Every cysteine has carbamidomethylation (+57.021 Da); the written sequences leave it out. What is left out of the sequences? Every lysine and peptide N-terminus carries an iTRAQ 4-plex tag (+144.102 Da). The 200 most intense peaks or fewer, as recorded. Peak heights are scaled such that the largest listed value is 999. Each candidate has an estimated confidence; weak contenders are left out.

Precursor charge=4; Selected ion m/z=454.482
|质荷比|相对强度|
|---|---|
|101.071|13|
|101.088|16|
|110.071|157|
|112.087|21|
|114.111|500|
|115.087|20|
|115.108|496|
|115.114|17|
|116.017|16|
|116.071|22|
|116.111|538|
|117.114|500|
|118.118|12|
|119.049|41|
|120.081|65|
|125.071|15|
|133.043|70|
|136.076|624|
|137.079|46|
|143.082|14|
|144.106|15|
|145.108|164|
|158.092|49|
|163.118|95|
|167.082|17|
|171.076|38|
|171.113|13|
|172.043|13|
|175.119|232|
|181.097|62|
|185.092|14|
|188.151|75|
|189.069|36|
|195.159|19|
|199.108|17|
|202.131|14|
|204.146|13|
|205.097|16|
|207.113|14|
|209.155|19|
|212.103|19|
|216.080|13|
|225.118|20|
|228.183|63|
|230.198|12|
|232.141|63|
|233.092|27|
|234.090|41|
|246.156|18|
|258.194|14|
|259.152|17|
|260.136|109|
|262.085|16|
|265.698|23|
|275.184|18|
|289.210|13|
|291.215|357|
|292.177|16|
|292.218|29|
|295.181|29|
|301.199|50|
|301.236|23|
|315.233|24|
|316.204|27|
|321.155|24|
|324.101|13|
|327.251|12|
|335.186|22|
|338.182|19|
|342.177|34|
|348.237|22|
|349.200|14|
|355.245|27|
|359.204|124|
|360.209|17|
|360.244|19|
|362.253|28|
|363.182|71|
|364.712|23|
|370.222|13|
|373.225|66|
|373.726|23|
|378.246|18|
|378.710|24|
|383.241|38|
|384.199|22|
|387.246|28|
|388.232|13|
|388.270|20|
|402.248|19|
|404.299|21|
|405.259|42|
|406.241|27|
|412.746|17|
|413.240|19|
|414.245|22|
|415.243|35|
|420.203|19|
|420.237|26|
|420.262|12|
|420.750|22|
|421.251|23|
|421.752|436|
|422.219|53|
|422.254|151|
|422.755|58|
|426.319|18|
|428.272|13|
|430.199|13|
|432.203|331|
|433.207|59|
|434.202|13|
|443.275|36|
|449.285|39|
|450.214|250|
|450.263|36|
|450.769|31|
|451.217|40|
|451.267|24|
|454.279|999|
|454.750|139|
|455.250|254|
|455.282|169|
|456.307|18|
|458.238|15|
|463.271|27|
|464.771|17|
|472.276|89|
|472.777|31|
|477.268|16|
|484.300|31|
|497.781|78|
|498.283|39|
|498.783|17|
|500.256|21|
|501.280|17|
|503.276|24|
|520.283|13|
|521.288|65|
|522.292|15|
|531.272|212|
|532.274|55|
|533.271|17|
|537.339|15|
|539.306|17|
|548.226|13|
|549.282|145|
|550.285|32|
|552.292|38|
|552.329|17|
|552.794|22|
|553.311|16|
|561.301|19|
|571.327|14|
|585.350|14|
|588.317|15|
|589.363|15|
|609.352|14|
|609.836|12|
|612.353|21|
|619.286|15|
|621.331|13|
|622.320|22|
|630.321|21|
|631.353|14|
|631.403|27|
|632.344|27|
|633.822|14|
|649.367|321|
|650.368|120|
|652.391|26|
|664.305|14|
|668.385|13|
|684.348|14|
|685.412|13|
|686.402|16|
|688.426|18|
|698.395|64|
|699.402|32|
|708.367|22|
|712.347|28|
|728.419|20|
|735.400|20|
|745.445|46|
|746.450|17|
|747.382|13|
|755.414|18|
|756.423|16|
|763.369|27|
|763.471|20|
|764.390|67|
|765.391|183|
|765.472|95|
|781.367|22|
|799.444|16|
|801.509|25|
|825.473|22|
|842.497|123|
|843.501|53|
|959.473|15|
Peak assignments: 175.12 = y1+ +R; 359.20 = y3+ +PS; 631.40 = y4+ +K; 316.20 = y4++; 745.45 = y5+ +N; 373.23 = y5++; 842.50 = y6+ +P; 421.75 = y6++; 472.28 = y7++ +T; 552.29 = y8++ +C; 633.82 = y9++ +Y; 232.14 = b1+ +S; 363.18 = b2+ +M; 450.21 = b3+ +S; 549.28 = b4+ +V; 712.35 = b5+ +Y; 158.09 = y1-NH3+; 342.18 = y3-NH3+; 728.42 = y5-NH3+; 364.71 = y5-NH3++; 825.47 = y6-NH3+; 412.75 = y6-H2O++; 413.24 = y6-NH3++; 463.27 = y7-H2O++; 432.20 = b3-H2O+; 531.27 = b4-H2O+; 204.15 = a1+; 335.19 = a2+; 422.22 = a3+; 521.29 = a4+; 684.35 = a5+; 167.08 = int PS-H2O; 171.11 = int TP-CO; 181.10 = int TP-H2O; 185.09 = int PS; 199.11 = int TP; 212.10 = int PN; 234.09 = int CT-CO; 262.09 = int CT; 324.10 = int YC; 387.25 = int NK; 484.30 = int PNK; 585.35 = int TPNK; 668.39 = int PNKPS; 112.09 = imm(R-NH3); 133.04 = imm(C(cam)); 136.08 = imm(Y); 145.11 = tag ion; 114.11 = reporter ion; 115.11 = reporter ion; 115.11 = reporter ion; 116.11 = reporter ion; 117.11 = reporter ion; 118.12 = reporter ion 13C; 137.08 = imm(Y) 13C; 360.21 = y3+ 13C; 373.73 = y5++ 13C; 422.25 = y6++ 13C; 422.76 = y6++ 13C2; 433.21 = b3-H2O+ 13C; 451.22 = b3+ 13C; 472.78 = y7++ 13C; 522.29 = a4+ 13C; 532.27 = b4-H2O+ 13C; 550.29 = b4+ 13C; 552.79 = y8++ 13C; 746.45 = y5+ 13C; 843.50 = y6+ 13C
Top hit: SMSVYCTPNKPSR, very strong, 99%
Modifications: only the fixed ones | Share of listed intensity explained: 53% | Taxon: Mus musculus | Observed mass: 1813.899 Da | Order not fixed by the main ion series: P11-S12

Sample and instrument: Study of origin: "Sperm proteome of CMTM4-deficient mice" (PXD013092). The sample was sourced from Mus musculus. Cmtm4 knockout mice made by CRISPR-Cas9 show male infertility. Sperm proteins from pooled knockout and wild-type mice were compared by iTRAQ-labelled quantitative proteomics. Recorded for this sample: material: sperm; itraq mix: Cmtm4 knockout and wild type. The proteins were cleaved with trypsin. What were the spectra measured on? Q Exactive.